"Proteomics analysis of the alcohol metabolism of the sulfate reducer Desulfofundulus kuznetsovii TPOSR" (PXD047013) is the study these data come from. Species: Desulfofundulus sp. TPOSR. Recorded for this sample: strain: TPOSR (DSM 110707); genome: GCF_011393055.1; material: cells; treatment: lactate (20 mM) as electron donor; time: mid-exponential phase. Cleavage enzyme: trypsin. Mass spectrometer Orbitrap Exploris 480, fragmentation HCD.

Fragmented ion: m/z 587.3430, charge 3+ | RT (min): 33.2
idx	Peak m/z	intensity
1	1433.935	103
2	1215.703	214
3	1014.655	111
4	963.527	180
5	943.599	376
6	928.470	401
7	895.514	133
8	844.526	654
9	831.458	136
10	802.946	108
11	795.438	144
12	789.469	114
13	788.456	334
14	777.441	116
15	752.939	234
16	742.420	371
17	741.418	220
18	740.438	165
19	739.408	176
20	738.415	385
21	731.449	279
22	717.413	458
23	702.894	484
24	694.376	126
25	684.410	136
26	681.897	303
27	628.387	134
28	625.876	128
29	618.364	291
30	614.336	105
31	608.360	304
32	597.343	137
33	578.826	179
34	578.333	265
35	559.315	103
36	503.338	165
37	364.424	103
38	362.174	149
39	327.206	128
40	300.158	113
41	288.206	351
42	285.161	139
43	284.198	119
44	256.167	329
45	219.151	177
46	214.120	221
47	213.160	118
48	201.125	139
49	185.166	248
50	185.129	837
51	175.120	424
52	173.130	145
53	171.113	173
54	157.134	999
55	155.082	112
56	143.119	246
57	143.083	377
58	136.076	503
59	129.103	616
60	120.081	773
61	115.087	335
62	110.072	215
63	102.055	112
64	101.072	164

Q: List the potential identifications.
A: ALAAAFSNAVLIDKISR
Assignment confidence: high, 99%
Close rivals: none in contention

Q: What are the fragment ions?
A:
115.087,int AA-CO
120.081,immonium F
143.083,int AA
143.119,int AV-CO
157.134,a2
171.113,int AV
173.130,int IS-CO
175.120,y1
185.129,b2
185.166,int VL-CO
201.125,int IS
213.160,int VL
214.120,int AAA
256.167,b3
284.198,int AVL
285.161,int NAV
327.206,b4
503.338,y4
608.360,y11^2
614.336,b7-H2O
618.364,y5
681.897,y12^2
717.413,y13^2
731.449,y6
741.418,b15-NH3^2
752.939,y14^2
788.456,y15^2
844.526,y7
943.599,y8
1014.655,y9
1215.703,y11

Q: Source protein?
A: Uncharacterized protein (SAMN02745219_02329, A0A1M6IHZ8, Desulfofundulus thermosubterraneus), residues 138 to 154.

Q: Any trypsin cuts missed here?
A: 1: after K14.

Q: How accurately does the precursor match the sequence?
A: The calculated value is m/z 587.3403, and the resulting error is +4.5 ppm.

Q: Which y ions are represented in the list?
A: y1, y4, y5, y6, y7, y8, y9, y11, y12, y13, y14 and y15.